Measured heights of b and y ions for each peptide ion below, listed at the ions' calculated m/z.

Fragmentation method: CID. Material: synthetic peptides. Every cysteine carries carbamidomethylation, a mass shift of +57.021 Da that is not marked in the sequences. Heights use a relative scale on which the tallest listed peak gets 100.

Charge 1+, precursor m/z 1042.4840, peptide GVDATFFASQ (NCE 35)
{444.209, 2} [b5],
{452.214, 13} [y4],
{591.277, 16} [b6],
{599.282, 24} [y5],
{700.330, 13} [y6],
{738.346, 42} [b7],
{771.367, 8} [y7],
{809.383, 100} [b8],
{886.394, 12} [y8],
{896.415, 98} [b9]

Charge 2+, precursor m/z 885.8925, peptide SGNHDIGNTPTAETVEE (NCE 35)
{259.104, 6} [b3],
{277.103, 5} [y2],
{376.171, 3} [y3],
{396.163, 2} [b4],
{477.219, 11} [y4],
{511.190, 8} [b5],
{583.265, 3} [b12++],
{606.262, 13} [y5],
{624.274, 35} [b6],
{647.787, 8} [b13++],
{677.299, 9} [y6],
{681.295, 13} [b7],
{698.310, 19} [b14++],
{747.845, 23} [b15++],
{756.844, 3} [y14++],
{778.346, 5} [y7],
{795.338, 42} [b8],
{812.366, 100} [b16++],
{813.866, 6} [y15++],
{842.376, 6} [y16++],
{875.399, 31} [y8],
{896.386, 47} [b9],
{976.447, 20} [y9],
{993.438, 3} [b10],
{1090.490, 2} [y10],
{1094.486, 15} [b11],
{1147.511, 26} [y11],
{1165.523, 29} [b12],
{1260.595, 6} [y12],
{1294.566, 43} [b13],
{1375.622, 1} [y13],
{1395.614, 14} [b14],
{1494.682, 31} [b15]

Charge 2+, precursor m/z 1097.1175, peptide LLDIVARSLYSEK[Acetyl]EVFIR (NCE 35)
{342.202, 2} [b3],
{435.271, 2} [y3],
{534.340, 10} [y4],
{663.382, 2} [y5],
{781.493, 4} [b7],
{784.925, 1} [y12++],
{820.444, 2} [y13++],
{833.488, 16} [y6],
{868.525, 2} [b8],
{869.978, 4} [y14++],
{926.520, 100} [y15++],
{953.520, 4} [b16++],
{962.531, 5} [y7],
{981.609, 4} [b9],
{984.033, 7} [y16++],
{1040.575, 2} [y17++],
{1049.563, 9} [y8],
{1144.672, 6} [b10],
{1212.626, 8} [y9],
{1231.704, 3} [b11],
{1325.710, 4} [y10],
{1360.747, 11} [b12],
{1412.742, 14} [y11],
{1530.853, 2} [b13],
{1659.895, 10} [b14],
{1758.964, 3} [b15],
{1906.032, 1} [b16]

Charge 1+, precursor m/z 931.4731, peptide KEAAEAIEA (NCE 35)
{329.182, 5} [b3],
{400.219, 3} [b4],
{529.262, 18} [b5],
{600.299, 18} [b6],
{603.298, 1} [y6],
{674.336, 64} [y7],
{713.383, 100} [b7],
{803.378, 2} [y8],
{842.425, 91} [b8]

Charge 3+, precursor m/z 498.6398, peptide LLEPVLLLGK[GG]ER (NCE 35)
{227.175, 22} [b2],
{302.164, 3} [y4++],
{304.162, 3} [y2],
{356.218, 7} [b3],
{358.706, 12} [y5++],
{415.248, 7} [y6++],
{471.790, 2} [y7++],
{521.324, 1} [y8++],
{546.299, 4} [y3],
{552.339, 2} [b5],
{569.851, 38} [y9++],
{603.321, 32} [y4],
{634.372, 100} [y10++],
{665.423, 11} [b6],
{690.914, 22} [y11++],
{716.405, 8} [y5],
{778.507, 17} [b7],
{829.489, 2} [y6]